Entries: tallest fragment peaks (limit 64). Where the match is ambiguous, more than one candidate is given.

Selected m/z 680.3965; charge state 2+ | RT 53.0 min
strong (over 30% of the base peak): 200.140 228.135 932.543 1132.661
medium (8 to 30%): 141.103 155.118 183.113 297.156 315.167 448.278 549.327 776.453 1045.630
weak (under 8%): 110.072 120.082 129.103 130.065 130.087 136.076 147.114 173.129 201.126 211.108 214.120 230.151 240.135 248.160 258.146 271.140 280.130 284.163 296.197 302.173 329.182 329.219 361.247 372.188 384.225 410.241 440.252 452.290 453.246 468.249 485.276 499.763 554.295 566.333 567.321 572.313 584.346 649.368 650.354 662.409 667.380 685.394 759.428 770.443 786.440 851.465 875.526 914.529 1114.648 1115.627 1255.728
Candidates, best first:
1) NISLGVNLTSLTK (0.99)
Molecular formula: C59H106N16O20
Precursor error: +1.1 ppm
Explained intensity: 81%
Bond coverage: 11 of 12
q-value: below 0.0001
Organism: Gibberella zeae
Neutral mass: 1358.778 Da
Residues the ladder does not order: N1-I2
Fragment ions: y1-18 = 129.103, y1-17 = 130.087, y1 = 147.114, a2 = 200.140, b2-17 = 211.108, int. VN = 214.120, b2 = 228.135, y2-18 = 230.151, int. SLG-18 = 240.135, y2 = 248.160, int. SLG = 258.146, int. GVN = 271.140, int. LTS-18 = 284.163, b3-18 = 297.156, int. LTS = 302.173, b3 = 315.167, int. NLT = 329.182, y3 = 361.247, int. LGVN = 384.225, b4-18 = 410.241, y4 = 448.278, b5-17 = 468.249, b5 = 485.276, y5 = 549.327, b6-18 = 566.333, b6-17 = 567.321, b6 = 584.346, y6 = 662.409, y7-17 = 759.428, y7 = 776.453, y8 = 875.526, y9-18 = 914.529, y9 = 932.543, y10 = 1045.630, y11-18 = 1114.648, y11-17 = 1115.627, y11 = 1132.661

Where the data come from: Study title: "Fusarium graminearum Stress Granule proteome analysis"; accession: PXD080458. The sample under study is from Fusarium graminearum. Proteolysis was carried out with trypsin. Mass spectrometer used: Q Exactive.